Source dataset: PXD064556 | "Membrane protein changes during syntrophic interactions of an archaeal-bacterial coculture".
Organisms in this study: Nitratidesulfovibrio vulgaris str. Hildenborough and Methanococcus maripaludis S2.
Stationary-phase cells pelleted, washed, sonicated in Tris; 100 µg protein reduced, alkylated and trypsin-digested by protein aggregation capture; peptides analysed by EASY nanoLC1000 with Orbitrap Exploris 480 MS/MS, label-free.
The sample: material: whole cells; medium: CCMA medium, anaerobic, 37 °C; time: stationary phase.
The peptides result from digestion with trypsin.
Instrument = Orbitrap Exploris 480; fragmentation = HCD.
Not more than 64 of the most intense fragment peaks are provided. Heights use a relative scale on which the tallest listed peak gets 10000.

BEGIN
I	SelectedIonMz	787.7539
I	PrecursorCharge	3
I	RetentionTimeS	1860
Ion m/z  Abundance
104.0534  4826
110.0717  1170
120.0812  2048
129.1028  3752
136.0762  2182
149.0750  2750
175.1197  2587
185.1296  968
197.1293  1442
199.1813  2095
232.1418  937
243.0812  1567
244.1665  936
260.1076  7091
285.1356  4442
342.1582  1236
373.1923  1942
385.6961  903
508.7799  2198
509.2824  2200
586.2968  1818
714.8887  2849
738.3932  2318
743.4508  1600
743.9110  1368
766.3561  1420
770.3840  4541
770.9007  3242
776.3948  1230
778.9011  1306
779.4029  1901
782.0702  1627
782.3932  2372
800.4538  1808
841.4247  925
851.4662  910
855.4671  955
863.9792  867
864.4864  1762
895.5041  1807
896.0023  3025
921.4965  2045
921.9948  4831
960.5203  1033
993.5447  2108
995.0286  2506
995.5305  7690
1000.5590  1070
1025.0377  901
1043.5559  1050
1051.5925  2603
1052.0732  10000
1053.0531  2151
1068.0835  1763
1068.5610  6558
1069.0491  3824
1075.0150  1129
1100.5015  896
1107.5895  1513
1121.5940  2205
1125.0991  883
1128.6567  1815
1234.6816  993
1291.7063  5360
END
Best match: MQLFDQLEEVQEKNGVIKGR (confidence 90%)
Elemental formula: C102H169N29O33S | Monoisotopic mass: 2360.2158 Da | Intensity explained: 23% | Protein match: Small ribosomal subunit protein bS1 (rpsA, Q726F8) | Position in protein: 108-127 | Neutral mass: 2360.240 Da
Annotated peaks: 260.1076 [b2+], 104.0534 [imm. M], 175.1197 [y1+], 995.0286 [y17++], 120.0812 [imm. F], 921.4965 [y16++], 373.1923 [b3+], 1128.6567 [y10+], 864.4864 [y15++ iso1], 782.0702 [prec-NH3+++], 743.4508 [y7+], 243.0812 [b2-NH3+], 855.4671 [y15-NH3++], 232.1418 [y2+], 863.9792 [y15++]